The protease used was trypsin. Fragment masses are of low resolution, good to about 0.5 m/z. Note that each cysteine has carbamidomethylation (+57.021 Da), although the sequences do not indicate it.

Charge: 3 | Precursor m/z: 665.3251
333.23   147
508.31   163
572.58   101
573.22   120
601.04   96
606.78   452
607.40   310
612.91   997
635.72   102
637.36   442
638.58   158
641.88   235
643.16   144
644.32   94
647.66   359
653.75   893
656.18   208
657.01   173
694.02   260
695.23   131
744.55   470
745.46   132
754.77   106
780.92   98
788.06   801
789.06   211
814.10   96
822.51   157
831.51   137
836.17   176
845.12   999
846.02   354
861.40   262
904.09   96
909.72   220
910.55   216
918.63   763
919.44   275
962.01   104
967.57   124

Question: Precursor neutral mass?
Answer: In daltons, 1992.953, from (m/z − 1.00728) × 3.

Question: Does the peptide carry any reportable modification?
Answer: No.

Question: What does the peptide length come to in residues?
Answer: Residues: 18.

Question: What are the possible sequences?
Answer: ASFNSTLEEVRAPSGDWK [secure, 99%]

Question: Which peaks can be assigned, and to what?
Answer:
m/z 333.23: y2
m/z 508.31: y9^2
m/z 573.22: y10^2
m/z 612.91: y16^3
m/z 637.36: y11^2
m/z 641.88: y17^3
m/z 653.75: b12^2
m/z 694.02: y12^2
m/z 744.55: y13^2
m/z 788.06: y14^2
m/z 822.51: b16-H2O^2 or a8
m/z 831.51: b16^2
m/z 845.12: y15^2
m/z 918.63: y16^2
m/z 962.01: y17^2

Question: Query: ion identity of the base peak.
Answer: m/z 845.12 is labelled y15^2, which refers to the last 15 residues (NSTLEEVRAPSGDWK), charge 2+.

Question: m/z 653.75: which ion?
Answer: Peak at m/z 653.75, assigned b12^2: the first 12 residues (ASFNSTLEEVRA), charge 2+.

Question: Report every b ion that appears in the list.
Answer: b12 and b16.

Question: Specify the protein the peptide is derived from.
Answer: Cytochrome c oxidase subunit 4 (A0A8W8JWL7), residues 121 to 138; number of other genes with the same peptide: 4.